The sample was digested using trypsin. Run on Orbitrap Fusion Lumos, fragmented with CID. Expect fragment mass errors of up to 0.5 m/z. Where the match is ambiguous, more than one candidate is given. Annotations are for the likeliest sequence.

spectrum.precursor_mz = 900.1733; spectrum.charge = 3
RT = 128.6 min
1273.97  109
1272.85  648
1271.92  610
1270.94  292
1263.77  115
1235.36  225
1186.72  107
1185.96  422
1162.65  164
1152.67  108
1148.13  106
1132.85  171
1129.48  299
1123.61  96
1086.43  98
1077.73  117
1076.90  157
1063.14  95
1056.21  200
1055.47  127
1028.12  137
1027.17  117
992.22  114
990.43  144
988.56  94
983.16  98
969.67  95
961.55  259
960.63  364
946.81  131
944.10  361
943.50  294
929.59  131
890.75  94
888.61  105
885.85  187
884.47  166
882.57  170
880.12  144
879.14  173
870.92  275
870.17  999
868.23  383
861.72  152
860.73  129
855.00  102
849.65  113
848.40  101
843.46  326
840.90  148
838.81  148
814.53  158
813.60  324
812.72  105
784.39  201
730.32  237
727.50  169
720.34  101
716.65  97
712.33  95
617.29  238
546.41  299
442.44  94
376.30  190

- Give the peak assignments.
  y1 376.30 | y3 546.41 | y5 716.65 | y6 813.60 | y7 960.63 | y11++ 838.81 | y13++ 946.81 | y14++ 990.43 | y15++ 1055.47 | y16++ 1129.48 | y17++ 1185.96 | b2 442.44 | b4 720.34 | b8 1152.67 | b10++ 812.72 | b11++ 870.17 | b13++ 992.22 | b13-H2O++ 983.16 | y6 isotope 814.53 | y7 isotope 961.55

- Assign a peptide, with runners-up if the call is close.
    (tmt)-VLFMSSEENK(tmt)DFPAVGLK(tmt) [0.99]

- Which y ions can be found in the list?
  y1, y3, y5, y6, y7, y11, y13, y14, y15, y16 and y17.